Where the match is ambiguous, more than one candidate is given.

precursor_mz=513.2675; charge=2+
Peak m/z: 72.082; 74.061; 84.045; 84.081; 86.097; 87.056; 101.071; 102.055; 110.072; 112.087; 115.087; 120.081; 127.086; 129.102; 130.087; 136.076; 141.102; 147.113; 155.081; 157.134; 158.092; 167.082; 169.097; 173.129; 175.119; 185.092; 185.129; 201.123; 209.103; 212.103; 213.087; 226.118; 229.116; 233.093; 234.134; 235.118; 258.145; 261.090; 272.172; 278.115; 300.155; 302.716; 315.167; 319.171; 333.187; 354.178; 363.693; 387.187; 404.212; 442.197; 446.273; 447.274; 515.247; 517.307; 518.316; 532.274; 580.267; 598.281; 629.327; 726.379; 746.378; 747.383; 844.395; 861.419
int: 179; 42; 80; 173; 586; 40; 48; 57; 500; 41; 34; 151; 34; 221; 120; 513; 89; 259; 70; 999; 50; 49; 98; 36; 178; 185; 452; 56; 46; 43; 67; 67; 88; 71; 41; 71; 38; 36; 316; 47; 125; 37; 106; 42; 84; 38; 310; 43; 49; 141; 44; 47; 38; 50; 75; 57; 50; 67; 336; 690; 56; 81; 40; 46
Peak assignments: 147.113 -> y1 +K, 404.212 -> y3 +QE, 532.274 -> y4 +Q, 629.327 -> y5 +P, 315.167 -> y5++, 726.379 -> y6 +P, 363.693 -> y6++, 185.129 -> b2 +AL, 300.155 -> b3 +D, 129.102 -> y1-H2O, 130.087 -> y1-NH3, 258.145 -> y2-H2O, 387.187 -> y3-NH3, 515.247 -> y4-NH3, 861.419 -> b8-H2O, 157.134 -> a2, 185.092 -> internal-DP-CO, 201.123 -> internal-LD-CO, 213.087 -> internal-DP, 226.118 -> internal-PQ, 229.116 -> internal-LD, 354.178 -> internal-PQQ, 84.045 -> imm. E-H2O, 84.081 -> imm. K-NH3, 86.097 -> imm. L/I, 101.071 -> imm. Q, 102.055 -> imm. E
First choice: ALDPPQQEK - very high
Molecular formula: C44H72N12O16; Monoisotopic mass: 1024.5189 Da; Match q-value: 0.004; Protein's organism: Caenorhabditis elegans; Measured neutral mass: 1024.520 Da; Stretches of unproven order: A1-L2, Q7-E8

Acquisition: Species in the dataset: Caenorhabditis elegans and Homo sapiens. Peptides were generated by digestion with trypsin. Setup: Q Exactive HF, HCD.